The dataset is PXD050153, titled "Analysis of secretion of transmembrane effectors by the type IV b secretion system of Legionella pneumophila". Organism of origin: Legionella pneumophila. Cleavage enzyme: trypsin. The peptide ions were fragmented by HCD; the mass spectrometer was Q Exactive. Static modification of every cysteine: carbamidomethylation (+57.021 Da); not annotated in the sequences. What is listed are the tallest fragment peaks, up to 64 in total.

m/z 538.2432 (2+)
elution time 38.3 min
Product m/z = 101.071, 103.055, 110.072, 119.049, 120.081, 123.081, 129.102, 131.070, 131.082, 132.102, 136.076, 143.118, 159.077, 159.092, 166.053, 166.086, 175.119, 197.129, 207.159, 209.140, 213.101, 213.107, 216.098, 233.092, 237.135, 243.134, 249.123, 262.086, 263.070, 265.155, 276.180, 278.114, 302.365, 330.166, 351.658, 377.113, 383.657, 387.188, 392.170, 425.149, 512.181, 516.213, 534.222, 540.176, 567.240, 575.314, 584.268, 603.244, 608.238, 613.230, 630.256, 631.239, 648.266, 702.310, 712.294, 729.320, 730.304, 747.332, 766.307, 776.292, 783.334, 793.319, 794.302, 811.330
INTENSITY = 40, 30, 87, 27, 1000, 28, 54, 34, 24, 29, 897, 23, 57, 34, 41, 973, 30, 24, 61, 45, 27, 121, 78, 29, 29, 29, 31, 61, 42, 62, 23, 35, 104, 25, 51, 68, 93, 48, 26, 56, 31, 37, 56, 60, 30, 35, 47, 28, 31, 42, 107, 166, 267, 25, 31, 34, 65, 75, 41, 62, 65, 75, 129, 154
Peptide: TGLDM(+15.99)NYVF
Confidence: 99%
Chemical formula: C48H70N10O16S
Calculated monoisotopic mass: 1074.4692 Da
Intensity explained: 73%
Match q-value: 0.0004
Labelled peaks: {"imm. F": 120.081, "a2": 131.082, "imm. Y": 136.076, "b2": 159.077, "y1": 166.086, "M(+15.99)N internal": 262.086, "DM(+15.99) internal": 263.070, "y2": 265.155, "NY internal": 278.114, "DM(+15.99)N internal": 377.113, "b4": 387.188, "M(+15.99)NY internal": 425.149, "b5-H2O": 516.213, "b5": 534.222, "DM(+15.99)NY internal": 540.176, "b6-CH4SO": 584.268, "b6-H2O": 630.256, "b6-NH3": 631.239, "b6": 648.266, "b7-CH4SO": 747.332, "a7": 783.334, "b7-H2O": 793.319, "b7-NH3": 794.302, "b7": 811.330}